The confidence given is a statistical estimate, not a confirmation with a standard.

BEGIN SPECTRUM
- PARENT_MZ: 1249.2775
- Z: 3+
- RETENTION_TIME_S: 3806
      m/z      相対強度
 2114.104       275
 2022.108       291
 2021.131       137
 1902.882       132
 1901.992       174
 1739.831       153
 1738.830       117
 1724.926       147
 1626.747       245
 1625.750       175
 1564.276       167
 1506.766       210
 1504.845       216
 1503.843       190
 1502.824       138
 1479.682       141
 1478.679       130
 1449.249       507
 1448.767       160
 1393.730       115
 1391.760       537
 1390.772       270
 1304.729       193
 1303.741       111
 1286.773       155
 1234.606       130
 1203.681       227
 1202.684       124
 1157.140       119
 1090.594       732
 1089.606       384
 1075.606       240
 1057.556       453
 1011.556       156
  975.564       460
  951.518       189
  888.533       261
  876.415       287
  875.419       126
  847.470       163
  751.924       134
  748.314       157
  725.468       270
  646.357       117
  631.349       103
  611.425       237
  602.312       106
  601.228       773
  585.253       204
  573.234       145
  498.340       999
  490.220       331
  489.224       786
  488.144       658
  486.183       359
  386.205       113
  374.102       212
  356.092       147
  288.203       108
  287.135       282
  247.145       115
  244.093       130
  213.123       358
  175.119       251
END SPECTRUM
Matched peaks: 175.119 = y1 | 244.093 = int(EN) | 288.203 = y2 | 486.183 = int(PSDAD) | 488.144 = b4-NH3 | 498.340 = y4 | 585.253 = int(PSDADV) | 601.228 = b5-NH3 | 611.425 = y5 | 631.349 = int(PSLGYI) | 725.468 = y6 | 888.533 = y7 | 975.564 = y8 | 1011.556 = y18^2 | 1075.606 = y19^2 | 1090.594 = y9 | 1157.140 = y20^2 | 1203.681 = y10 | 1304.729 = y11 | 1391.760 = y12 | 1449.249 = y26^2 | 1504.845 = y13 | 1506.766 = y27^2 | 1564.276 = y28^2 | 1724.926 = y15 | 2022.108 = y18
Call: C[+57.0215]TENLDDPSDADVYKPSLGYISTLN[+0.9840]SYNLPILR selected as M+1 (prob. 90%)
Molecular formula: C164H254N40O58S
Matched intensity: 53%
Protein: 12S seed storage protein CRB (CRB, P15456)
Protein's organism: Arabidopsis thaliana

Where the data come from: Sample: Arabidopsis thaliana. Sample details: strain: Columbia-0; material: germinating seeds; genotype: wild type; extract: total protein, chloroform/methanol precipitation, tryptic digest. The digestion used trypsin. Peptides were fragmented with HCD and the spectra were recorded on Q Exactive HF.